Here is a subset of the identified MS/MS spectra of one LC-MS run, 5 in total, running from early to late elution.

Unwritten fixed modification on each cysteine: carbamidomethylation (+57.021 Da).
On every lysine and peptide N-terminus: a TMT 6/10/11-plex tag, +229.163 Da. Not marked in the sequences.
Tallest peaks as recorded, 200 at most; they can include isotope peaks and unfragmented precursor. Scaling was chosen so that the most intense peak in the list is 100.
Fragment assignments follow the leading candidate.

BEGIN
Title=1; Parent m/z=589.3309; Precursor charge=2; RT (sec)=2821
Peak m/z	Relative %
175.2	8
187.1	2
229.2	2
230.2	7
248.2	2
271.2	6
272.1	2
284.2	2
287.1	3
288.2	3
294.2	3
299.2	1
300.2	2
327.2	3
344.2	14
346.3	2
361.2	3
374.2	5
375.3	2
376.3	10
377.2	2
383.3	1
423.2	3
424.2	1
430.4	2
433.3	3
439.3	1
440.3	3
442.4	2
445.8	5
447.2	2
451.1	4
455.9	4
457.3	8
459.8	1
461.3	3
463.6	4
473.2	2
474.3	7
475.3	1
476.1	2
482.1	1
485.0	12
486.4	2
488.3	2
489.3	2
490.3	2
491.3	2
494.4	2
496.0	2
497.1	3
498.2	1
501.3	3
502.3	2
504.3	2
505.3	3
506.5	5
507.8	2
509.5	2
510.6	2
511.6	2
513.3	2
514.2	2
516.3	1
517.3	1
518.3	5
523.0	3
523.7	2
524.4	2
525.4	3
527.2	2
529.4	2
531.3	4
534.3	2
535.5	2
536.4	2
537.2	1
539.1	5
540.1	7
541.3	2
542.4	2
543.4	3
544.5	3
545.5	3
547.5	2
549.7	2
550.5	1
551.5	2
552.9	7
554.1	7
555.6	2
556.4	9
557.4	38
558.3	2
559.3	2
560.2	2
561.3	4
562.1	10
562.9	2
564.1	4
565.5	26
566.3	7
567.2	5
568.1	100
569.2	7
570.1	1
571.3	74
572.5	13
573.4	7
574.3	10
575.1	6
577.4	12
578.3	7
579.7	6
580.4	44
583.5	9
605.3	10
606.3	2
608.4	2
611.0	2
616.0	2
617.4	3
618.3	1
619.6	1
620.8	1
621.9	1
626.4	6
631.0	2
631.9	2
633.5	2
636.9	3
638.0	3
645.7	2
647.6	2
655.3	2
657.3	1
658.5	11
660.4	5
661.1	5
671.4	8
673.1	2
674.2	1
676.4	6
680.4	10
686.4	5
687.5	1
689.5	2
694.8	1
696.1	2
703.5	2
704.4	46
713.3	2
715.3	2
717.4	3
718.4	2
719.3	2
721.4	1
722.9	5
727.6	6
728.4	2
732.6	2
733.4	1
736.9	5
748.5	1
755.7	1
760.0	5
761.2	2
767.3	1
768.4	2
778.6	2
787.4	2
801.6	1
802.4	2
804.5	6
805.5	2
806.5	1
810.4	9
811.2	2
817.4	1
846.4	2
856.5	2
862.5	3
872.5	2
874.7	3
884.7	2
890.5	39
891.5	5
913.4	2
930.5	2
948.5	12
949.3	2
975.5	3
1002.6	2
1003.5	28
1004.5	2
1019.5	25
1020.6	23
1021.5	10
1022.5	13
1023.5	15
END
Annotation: 175.2: y1 +R; 474.3: y3 +WL; 660.4: y5 +SV; 717.4: y6 +G; 374.2: b2 +GS; 461.3: b3 +S; 518.3: b4 +G; 605.3: b5 +S; 704.4: b6 +V; 890.5: b7 +W; 1003.5: b8 +L; 457.3: y3-NH3; 556.4: y4-NH3; 686.4: b6-H2O; 433.3: a3; 580.4: prec-H2O++; 475.3: y3 iso1; 606.3: b5 iso1; 687.5: b6-H2O iso1; 1004.5: b8 iso1
Top candidate: GSSGSVWLR (confidence 0.99)
Matched intensity: 21%

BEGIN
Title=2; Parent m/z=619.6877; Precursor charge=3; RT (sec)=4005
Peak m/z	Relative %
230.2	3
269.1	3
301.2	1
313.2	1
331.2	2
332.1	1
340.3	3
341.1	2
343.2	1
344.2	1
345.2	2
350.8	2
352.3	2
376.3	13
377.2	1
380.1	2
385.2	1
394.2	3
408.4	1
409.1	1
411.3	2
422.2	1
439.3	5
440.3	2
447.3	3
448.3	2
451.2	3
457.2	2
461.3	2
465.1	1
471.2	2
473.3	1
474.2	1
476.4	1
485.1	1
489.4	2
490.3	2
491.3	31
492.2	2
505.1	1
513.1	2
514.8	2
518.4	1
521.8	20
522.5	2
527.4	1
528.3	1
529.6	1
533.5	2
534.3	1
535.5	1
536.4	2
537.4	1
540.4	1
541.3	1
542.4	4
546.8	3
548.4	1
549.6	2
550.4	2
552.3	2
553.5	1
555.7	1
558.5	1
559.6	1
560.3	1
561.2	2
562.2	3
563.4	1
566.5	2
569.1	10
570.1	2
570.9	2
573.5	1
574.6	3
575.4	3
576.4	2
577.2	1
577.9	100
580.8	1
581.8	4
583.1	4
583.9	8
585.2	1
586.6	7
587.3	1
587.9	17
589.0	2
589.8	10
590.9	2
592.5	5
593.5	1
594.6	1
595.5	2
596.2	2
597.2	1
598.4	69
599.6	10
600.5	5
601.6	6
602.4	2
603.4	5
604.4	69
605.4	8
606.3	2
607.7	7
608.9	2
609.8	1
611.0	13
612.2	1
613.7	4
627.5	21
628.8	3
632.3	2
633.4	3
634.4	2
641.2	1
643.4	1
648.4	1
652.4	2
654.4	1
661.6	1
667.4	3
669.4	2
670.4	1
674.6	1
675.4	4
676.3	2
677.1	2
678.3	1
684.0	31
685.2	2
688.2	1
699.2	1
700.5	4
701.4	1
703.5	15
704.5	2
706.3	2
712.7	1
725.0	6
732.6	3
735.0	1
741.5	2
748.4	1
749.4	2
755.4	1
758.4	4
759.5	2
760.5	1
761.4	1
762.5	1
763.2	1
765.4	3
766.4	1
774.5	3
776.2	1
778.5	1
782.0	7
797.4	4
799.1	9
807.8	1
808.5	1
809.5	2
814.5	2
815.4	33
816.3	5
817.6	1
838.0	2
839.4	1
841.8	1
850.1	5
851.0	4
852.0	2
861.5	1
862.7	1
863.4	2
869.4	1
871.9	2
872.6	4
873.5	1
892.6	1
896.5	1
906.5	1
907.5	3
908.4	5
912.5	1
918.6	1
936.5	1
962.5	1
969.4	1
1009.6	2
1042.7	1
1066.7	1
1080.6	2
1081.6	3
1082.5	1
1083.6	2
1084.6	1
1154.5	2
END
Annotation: 376.3: y1 +K; 491.3: y2 +D; 604.4: y3 +I; 703.5: y4 +V; 774.5: y5 +A; 521.8: y8++ +PGN; 815.4: b5; 1083.6: b8 +PGN; 1154.5: b9 +A; 577.9: b9++; 627.5: b10++ +V; 684.0: b11++ +I; 669.4: b4-H2O; 797.4: b5-H2O; 569.1: b9-H2O++; 377.2: y1 iso1; 492.2: y2 iso1; 605.4: y3 iso1; 670.4: b4-H2O iso1; 704.5: y4 iso1; 816.3: b5 iso1; 1084.6: b8 iso1
Top candidate: LQESQPGNAVIDK (confidence 0.99)
Matched intensity: 44%

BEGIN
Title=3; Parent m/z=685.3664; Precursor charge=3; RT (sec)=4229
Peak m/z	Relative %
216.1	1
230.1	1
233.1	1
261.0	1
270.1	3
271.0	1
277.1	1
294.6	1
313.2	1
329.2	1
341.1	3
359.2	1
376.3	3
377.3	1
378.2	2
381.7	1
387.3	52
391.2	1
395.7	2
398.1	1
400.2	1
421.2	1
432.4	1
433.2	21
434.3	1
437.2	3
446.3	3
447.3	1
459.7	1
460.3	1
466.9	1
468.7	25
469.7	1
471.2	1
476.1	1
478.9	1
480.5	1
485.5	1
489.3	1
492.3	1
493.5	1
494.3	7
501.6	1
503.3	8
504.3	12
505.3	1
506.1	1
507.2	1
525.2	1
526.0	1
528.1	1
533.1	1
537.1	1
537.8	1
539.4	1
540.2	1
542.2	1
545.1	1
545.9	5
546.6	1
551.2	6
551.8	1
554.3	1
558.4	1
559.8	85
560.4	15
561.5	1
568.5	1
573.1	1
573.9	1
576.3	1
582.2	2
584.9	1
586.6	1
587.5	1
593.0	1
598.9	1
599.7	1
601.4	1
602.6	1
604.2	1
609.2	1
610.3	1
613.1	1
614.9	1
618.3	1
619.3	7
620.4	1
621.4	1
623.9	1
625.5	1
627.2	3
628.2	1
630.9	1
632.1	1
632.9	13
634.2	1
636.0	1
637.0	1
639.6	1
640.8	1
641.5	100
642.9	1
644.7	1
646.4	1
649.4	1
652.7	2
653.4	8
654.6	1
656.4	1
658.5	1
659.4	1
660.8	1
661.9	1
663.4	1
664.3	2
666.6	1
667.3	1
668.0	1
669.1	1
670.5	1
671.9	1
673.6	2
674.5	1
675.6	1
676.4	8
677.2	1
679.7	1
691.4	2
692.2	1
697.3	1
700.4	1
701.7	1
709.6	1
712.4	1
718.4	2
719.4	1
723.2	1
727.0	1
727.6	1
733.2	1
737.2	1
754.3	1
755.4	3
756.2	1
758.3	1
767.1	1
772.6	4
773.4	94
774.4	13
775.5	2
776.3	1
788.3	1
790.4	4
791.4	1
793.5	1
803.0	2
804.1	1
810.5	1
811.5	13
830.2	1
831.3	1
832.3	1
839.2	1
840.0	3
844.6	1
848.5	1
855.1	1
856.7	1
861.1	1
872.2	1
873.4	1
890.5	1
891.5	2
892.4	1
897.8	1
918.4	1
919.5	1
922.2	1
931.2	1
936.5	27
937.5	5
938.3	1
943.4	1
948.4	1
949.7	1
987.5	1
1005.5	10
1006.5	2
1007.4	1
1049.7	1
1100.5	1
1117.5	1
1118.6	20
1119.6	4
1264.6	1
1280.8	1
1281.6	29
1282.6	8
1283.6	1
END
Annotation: 376.3: y1 +K; 433.2: y2 +G; 504.3: y3 +A; 619.3: y4 +D; 676.4: y5 +G; 773.4: y6 +P; 387.3: y6++; 936.5: y7 +Y; 468.7: y7++; 582.2: y9++ +NI; 632.9: y10++ +T; 790.4: b6; 395.7: b6++; 891.5: b7 +T; 1005.5: b8 +N; 503.3: b8++; 1118.6: b9 +I; 559.8: b9++; 1281.6: b10 +Y; 641.5: b10++; 811.5: b14++; 840.0: b15++ +G; 755.4: y6-H2O; 494.3: b8-H2O++; 377.3: y1 iso1; 434.3: y2 iso1; 505.3: y3 iso1; 620.4: y4 iso1; 677.2: y5 iso1; 756.2: y6-H2O iso1; 774.4: y6 iso1; 791.4: b6 iso1; 892.4: b7 iso1; 937.5: y7 iso1; 1006.5: b8 iso1; 1119.6: b9 iso1; 1282.6: b10 iso1
Top candidate: TSASDVTNIYPGDAGK (confidence 0.99)
Matched intensity: 81%

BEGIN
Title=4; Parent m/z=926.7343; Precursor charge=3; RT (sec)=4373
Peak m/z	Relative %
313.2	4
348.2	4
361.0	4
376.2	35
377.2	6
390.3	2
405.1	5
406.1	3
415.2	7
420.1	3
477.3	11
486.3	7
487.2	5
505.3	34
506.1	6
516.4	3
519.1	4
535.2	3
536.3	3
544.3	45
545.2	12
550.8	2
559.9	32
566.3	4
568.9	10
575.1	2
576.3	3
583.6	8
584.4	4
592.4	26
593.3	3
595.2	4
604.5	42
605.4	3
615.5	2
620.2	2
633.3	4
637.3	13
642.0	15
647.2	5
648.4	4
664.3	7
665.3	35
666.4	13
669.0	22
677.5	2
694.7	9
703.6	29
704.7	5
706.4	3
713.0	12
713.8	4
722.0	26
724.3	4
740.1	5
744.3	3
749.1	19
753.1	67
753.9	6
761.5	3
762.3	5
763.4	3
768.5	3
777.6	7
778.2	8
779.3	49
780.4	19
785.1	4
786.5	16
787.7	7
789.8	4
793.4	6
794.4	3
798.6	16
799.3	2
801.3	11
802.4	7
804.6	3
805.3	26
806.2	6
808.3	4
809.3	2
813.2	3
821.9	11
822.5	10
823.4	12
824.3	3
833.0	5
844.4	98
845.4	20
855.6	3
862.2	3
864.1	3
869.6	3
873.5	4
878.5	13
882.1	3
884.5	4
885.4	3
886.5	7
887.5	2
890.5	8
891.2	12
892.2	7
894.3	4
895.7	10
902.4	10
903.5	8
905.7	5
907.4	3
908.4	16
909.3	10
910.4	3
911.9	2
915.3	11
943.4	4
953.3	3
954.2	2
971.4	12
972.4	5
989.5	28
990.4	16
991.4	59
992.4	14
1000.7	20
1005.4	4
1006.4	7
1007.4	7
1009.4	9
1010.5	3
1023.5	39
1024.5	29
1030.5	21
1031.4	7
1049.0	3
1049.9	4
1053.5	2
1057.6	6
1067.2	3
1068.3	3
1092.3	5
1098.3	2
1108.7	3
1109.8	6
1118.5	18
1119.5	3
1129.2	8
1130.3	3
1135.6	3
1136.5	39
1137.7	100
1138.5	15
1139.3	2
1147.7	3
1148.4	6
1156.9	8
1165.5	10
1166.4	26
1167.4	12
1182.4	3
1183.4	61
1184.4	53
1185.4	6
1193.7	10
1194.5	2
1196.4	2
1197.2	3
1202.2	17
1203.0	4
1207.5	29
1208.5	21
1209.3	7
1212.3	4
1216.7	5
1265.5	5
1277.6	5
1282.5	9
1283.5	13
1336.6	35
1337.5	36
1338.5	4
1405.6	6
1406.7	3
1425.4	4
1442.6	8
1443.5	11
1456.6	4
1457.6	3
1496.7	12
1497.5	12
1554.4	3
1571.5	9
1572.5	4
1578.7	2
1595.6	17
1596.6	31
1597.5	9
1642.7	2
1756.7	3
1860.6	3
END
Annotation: 376.2: y1 +K; 505.3: y2 +E; 665.3: y3 +C; 779.3: y4 +N; 908.4: y5 +E; 1023.5: y6 +D; 1183.4: y7 +C; 592.4: y7++; 1282.5: y8 +V; 642.0: y8++; 1442.6: y9 +C; 722.0: y9++; 1571.5: y10 +E; 786.5: y10++; 1642.7: y11 +A; 821.9: y11++; 895.7: y12++ +F; 1182.4: y17++; 415.2: b2 +AN; 544.3: b3 +E; 801.3: b5 +PC; 902.4: b6 +T; 1136.5: b8 +SF; 568.9: b8++; 1207.5: b9 +A; 604.5: b9++; 1336.6: b10 +E; 669.0: b10++; 1496.7: b11 +C; 749.1: b11++; 1595.6: b12 +V; 798.6: b12++; 878.5: b13++ +C; 1000.7: b15++ +DE; 1137.7: b17++ +NC; 1202.2: b18++ +E; 762.3: y4-NH3; 1005.4: y6-H2O; 1006.4: y6-NH3; 1165.5: y7-H2O; 1166.4: y7-NH3; 1265.5: y8-NH3; 971.4: b7-H2O; 991.4: b15-H2O++; 989.5: b7 or y14++; 377.2: y1 iso1; 506.1: y2 iso1; 545.2: b3 iso1; 666.4: y3 iso1; 763.4: y4-NH3 iso1; 780.4: y4 iso1; 802.4: b5 iso1; 903.5: b6 iso1; 909.3: y5 iso1; 1024.5: y6 iso1; 1167.4: y7-NH3 iso1; 1184.4: y7 iso1; 1208.5: b9 iso1; 1337.5: b10 iso1; 1497.5: b11 iso1; 1572.5: y10 iso1
Top candidate: ANEPCTSFAECVCDENCEK (confidence 0.99)
Matched intensity: 56%

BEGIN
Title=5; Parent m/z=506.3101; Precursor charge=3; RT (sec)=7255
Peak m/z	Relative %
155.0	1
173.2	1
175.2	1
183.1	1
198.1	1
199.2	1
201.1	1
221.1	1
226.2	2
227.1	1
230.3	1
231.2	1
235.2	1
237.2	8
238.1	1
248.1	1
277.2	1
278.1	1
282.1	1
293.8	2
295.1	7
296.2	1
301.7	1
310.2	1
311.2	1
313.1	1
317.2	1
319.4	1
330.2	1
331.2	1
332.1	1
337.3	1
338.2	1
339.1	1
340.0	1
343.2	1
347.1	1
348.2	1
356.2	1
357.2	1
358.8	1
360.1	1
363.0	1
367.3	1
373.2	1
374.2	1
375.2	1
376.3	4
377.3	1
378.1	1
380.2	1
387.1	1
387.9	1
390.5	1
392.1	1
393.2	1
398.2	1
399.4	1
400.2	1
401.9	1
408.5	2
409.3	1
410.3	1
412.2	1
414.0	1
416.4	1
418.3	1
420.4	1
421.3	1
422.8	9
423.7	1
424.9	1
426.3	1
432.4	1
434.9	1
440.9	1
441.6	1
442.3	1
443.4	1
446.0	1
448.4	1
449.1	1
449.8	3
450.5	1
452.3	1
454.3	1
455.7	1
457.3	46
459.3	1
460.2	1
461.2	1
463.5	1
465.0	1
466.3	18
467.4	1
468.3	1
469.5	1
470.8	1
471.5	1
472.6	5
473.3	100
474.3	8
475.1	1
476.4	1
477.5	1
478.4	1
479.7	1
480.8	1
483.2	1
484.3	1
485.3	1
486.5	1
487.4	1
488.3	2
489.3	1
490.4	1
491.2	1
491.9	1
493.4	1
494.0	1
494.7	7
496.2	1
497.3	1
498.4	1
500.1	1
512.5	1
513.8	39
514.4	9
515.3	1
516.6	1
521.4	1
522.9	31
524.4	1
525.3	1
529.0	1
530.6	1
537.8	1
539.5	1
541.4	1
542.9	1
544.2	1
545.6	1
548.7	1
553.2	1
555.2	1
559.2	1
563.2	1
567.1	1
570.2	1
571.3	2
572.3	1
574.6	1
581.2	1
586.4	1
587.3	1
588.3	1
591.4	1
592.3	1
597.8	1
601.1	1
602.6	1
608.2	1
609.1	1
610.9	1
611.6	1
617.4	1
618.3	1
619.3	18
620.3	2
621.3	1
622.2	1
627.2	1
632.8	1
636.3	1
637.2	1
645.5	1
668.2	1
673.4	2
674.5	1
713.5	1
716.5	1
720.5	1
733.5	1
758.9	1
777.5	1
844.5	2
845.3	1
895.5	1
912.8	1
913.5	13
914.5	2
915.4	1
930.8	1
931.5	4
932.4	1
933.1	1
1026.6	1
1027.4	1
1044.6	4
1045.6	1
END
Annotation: 376.3: y1 +K; 473.3: y2 +P; 237.2: y2++; 673.4: y4 +SL; 449.8: y6++ +PQ; 619.3: b3 +EIF; 422.8: b5++ +PQ; 931.5: b6 +S; 466.3: b6++; 1044.6: b7 +L; 522.9: b7++; 913.5: b6-H2O; 457.3: b6-H2O++; 513.8: b7-H2O++; 377.3: y1 iso1; 474.3: y2 iso1; 620.3: b3 iso1; 674.5: y4 iso1; 932.4: b6 iso1; 1045.6: b7 iso1
Top candidate: EIFPQSLPK (confidence 0.99)
Matched intensity: 80%

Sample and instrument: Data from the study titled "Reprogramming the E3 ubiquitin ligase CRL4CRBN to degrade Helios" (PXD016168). organism=Homo sapiens. Sample details: run type: fraction series; strain: Jurkat; material: cells; health: T-cell acute lymphoblastic leukemia cell line; time: 4 hours; tmt channels: vehicle (DMSO) x3, ALV1 1 µM, ALV2 1 µM; fraction: 2. Enzyme: trypsin. Acquired on Orbitrap Fusion Lumos with CID. Fragment m/z values are accurate only to about 0.5.